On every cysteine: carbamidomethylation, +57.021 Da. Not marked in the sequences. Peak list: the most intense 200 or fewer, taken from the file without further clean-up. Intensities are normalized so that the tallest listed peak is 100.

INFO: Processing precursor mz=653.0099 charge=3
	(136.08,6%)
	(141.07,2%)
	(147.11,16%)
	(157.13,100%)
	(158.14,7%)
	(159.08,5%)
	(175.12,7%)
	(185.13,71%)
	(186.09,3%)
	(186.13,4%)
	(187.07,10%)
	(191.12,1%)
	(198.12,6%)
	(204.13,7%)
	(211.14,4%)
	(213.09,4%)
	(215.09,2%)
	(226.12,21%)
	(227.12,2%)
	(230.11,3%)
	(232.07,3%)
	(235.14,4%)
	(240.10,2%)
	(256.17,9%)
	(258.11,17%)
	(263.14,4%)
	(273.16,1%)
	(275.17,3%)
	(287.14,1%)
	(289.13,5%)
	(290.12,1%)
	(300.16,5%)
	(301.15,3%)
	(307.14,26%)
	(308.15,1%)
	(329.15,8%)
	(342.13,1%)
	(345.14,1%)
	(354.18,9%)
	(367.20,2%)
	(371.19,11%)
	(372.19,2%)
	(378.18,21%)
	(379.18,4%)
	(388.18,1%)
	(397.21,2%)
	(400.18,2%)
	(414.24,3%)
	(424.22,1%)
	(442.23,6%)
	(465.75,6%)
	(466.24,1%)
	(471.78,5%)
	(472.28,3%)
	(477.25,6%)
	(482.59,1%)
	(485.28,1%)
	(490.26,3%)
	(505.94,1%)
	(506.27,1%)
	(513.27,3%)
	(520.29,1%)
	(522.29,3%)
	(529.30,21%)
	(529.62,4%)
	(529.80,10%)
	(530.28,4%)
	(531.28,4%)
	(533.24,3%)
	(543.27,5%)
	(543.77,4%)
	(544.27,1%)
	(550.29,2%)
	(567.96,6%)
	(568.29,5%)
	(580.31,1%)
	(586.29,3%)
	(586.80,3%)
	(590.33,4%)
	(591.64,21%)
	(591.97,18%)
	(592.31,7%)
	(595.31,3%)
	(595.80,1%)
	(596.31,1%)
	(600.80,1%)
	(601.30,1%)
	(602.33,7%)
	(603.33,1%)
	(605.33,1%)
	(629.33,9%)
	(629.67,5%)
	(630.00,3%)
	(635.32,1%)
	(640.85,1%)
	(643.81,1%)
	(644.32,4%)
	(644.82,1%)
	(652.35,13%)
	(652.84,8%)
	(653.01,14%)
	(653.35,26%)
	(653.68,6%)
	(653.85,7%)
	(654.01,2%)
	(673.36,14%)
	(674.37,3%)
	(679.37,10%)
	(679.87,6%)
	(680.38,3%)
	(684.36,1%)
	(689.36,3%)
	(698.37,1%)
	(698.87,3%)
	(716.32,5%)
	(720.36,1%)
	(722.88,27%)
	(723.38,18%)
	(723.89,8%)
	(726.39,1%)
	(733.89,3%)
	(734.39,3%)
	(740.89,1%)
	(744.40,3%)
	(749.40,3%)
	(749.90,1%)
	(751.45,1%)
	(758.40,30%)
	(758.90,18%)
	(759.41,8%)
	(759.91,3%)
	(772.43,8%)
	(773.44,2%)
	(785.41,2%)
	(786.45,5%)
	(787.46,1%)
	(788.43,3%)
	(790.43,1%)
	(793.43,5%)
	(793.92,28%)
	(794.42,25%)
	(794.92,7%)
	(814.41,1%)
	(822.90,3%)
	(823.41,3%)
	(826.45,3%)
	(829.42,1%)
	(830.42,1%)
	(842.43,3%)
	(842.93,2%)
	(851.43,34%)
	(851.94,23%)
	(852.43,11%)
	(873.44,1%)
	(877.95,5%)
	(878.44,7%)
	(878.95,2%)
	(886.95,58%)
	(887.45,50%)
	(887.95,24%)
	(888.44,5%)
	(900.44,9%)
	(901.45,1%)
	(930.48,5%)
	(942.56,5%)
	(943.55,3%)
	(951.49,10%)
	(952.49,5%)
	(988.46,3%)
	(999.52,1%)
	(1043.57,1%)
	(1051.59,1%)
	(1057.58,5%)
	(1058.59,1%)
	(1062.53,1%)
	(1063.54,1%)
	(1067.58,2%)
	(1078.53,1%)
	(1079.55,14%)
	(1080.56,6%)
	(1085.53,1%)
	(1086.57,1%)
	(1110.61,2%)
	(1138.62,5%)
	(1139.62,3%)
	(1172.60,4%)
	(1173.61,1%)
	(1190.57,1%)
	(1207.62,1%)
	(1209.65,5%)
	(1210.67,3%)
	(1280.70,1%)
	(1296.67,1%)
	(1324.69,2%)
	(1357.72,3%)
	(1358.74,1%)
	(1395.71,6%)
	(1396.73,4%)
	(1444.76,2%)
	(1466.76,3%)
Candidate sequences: {"ALADAASGKDDRPVLVACK": "99%"}
Formula: C82H141N25O28S
Calculated monoisotopic mass: 1956.0099 Da
Mass error: -1.0 ppm
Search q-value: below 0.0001
Protein: Transketolase (Pden_1275, A1B1I6)
Location: 233-251
Species: Paracoccus denitrificans
Order not fixed by the main ion series: G8-K9, P13-V14
Explained peaks: y1 at 147.11, y2 at 307.14, y3 at 378.18, y4 at 477.25, y5 at 590.33, y7 at 786.45, y8 at 942.56, y8++ at 471.78, y9 at 1057.58, y9++ at 529.30, y10 at 1172.60, y10++ at 586.80, y12 at 1357.72, y12++ at 679.37, y13 at 1444.76, y13++ at 722.88, y14++ at 758.40, y15++ at 793.92, y16++ at 851.43, y16+++ at 567.96, y17++ at 886.95, y17+++ at 591.64, y18+++ at 629.33, b2 at 185.13, b3 at 256.17, b4 at 371.19, b5 at 442.23, b10 at 900.44, b12++ at 586.29, b15++ at 740.89, b16++ at 790.43, y2-H2O at 289.13, y2-NH3 at 290.12, y9-H2O++ at 520.29, y14-H2O++ at 749.40, y16-H2O++ at 842.43, y17-H2O++ at 877.95, y17-NH3++ at 878.44, b5-H2O at 424.22, a2 at 157.13, a5 at 414.24, precursor+++ at 653.01, int. AS-H2O at 141.07, int. AS at 159.08, int. AD at 187.07, int. AAS at 230.11, int. AC at 232.07, int. ADA at 258.11, int. SGK at 273.16, int. AASG at 287.14, int. LAD at 300.16, int. GKD at 301.15, int. ADAA at 329.15, int. DAAS at 345.14, int. SGKD at 388.18, a2 M+1 at 158.14, b2 M+1 at 186.13, y2 M+1 at 308.15, b4 M+1 at 372.19, y3 M+1 at 379.18, y8++ M+1 at 472.28, y9++ M+1 at 529.80, y16+++ M+1 at 568.29, y17+++ M+1 at 591.97, y17+++ M+2 at 592.31, y18+++ M+1 at 629.67, y18+++ M+2 at 630.00, precursor+++ M+1 at 653.35, precursor+++ M+2 at 653.68, precursor+++ M+3 at 654.01, y12++ M+1 at 679.87, y12++ M+2 at 680.38, y13++ M+1 at 723.38, y13++ M+2 at 723.89, y14-H2O++ M+1 at 749.90, y14++ M+1 at 758.90, y14++ M+2 at 759.41, y14++ M+3 at 759.91, y7 M+1 at 787.46, y15++ M+1 at 794.42, y15++ M+2 at 794.92, y16-H2O++ M+1 at 842.93, y16++ M+1 at 851.94, y16++ M+2 at 852.43, y17-NH3++ M+1 at 878.95, y17++ M+1 at 887.45, y17++ M+2 at 887.95, b10 M+1 at 901.45, y9 M+1 at 1058.59, y10 M+1 at 1173.61
Likely also present: YVIHNVAAAYGK, charge 2, m/z 653.35; its peaks: y2 at 204.13, b2 at 263.14, y3 at 367.20, y6 at 580.31, b6 at 726.39, y9 at 930.48, y10 at 1043.57

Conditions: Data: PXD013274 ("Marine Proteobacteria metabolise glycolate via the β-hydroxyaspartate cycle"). Derived from Paracoccus denitrificans PD1222. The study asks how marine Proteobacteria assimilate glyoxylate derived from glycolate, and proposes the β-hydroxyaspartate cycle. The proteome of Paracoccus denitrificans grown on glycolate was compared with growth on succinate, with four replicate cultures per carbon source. Sample conditions: strain: PD1222; material: cells; time: mid-exponential phase; extract: SDS lysate, tryptic peptides (SP3). Proteolysis was carried out with trypsin. Mass spectrometer used: Q Exactive.